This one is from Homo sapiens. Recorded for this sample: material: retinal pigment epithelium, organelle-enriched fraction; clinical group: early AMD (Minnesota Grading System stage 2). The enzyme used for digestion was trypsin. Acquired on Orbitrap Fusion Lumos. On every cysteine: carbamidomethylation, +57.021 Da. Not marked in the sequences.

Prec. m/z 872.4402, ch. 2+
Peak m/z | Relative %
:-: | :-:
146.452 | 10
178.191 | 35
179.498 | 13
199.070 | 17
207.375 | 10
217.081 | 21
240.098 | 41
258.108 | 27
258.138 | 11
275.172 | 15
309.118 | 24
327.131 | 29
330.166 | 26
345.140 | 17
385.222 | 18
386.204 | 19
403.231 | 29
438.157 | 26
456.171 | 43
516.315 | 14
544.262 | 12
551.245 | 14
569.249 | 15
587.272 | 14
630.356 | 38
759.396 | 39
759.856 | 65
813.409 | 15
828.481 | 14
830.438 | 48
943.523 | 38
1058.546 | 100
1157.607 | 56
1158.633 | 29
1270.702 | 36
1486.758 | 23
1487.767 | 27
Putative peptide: EQSELVDLAENIQQK (confidence 99%)
Mods: none | Molecular formula: C73H122N20O29 | Theoretical neutral mass: 1742.8687 Da | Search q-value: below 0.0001 | Protein's organism: Homo sapiens | Residues the ladder does not order: E1-Q2, Q14-K15
Peak assignments:
* 199.070 = internal SE-H2O
* 217.081 = internal SE
* 240.098 = b(2)-H2O
* 258.108 = b(2)
* 275.172 = y(2)
* 327.131 = b(3)-H2O
* 330.166 = internal SEL
* 345.140 = b(3)
* 385.222 = y(3)-H2O
* 386.204 = y(3)-NH3
* 403.231 = y(3)
* 456.171 = b(4)-H2O
* 516.315 = y(4)
* 569.249 = b(5)-H2O
* 587.272 = b(5)
* 630.356 = y(5)
* 759.396 = y(6)
* 813.409 = y(7)-NH3
* 830.438 = y(7)
* 943.523 = y(8)
* 1058.546 = y(9)
* 1157.607 = y(10)
* 1270.702 = y(11)
* 1486.758 = y(13)
* 1487.767 = y(13) isotope